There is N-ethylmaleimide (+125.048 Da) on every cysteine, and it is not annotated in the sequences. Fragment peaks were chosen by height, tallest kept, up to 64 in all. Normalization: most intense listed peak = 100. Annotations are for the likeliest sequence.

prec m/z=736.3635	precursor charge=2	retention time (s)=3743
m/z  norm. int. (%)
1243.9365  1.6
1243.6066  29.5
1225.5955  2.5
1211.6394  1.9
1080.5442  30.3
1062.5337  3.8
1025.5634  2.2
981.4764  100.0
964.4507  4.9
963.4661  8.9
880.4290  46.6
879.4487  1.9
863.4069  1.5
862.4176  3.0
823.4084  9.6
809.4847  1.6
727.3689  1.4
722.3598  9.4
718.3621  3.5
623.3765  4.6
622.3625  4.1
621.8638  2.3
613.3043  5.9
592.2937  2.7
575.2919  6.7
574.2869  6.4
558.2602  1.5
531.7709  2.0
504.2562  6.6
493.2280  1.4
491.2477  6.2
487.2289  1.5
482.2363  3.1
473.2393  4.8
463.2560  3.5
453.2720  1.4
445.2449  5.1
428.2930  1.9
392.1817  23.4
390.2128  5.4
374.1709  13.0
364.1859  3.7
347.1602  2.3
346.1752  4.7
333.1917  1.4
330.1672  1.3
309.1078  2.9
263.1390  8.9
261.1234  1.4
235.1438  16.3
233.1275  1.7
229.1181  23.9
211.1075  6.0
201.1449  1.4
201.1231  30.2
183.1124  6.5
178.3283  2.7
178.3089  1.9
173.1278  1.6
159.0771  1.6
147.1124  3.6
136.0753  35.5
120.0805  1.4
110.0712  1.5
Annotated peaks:
  120.0805 imm(F)
  136.0753 imm(Y)
  147.1124 y(1)
  159.0771 internal-TG
  201.1231 a(2)
  211.1075 b(2)-18
  229.1181 b(2)
  235.1438 internal-VY-28
  263.1390 internal-VY
  333.1917 y(2)
  364.1859 a(3)
  374.1709 b(3)-18
  390.2128 y(3)
  392.1817 b(3)
  463.2560 a(4)
  473.2393 b(4)-18
  482.2363 y(9)-18(2+)
  487.2289 y(4)-17
  491.2477 b(4)
  504.2562 y(4)
  531.7709 y(10)-18(2+)
  558.2602 y(5)-17
  574.2869 b(5)-18
  575.2919 y(5)
  592.2937 b(5)
  613.3043 y(11)-18(2+)
  722.3598 y(6)
  823.4084 y(7)
  862.4176 y(8)-18
  863.4069 y(8)-17
  880.4290 y(8)
  963.4661 y(9)-18
  964.4507 y(9)-17
  981.4764 y(9)
  1062.5337 y(10)-18
  1080.5442 y(10)
  1225.5955 y(11)-18
  1243.6066 y(11)
Candidate: EVYVTGTFANGWK (99%)
Modified residues: none | Monoisotopic mass: 1470.7143 Da | Precursor mass error: -1.3 ppm | Bonds covered: 11 of 12 | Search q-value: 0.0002 | Measured neutral mass: 1470.712 Da

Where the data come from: The study's record names Yarrowia lipolytica and Rhodotorula toruloides. Sample details: strain: IFO0880; material: cells; method: label-free data-dependent acquisition, Orbitrap Fusion Lumos. Proteins were subjected to digestion with trypsin. Fragmentation was done with HCD.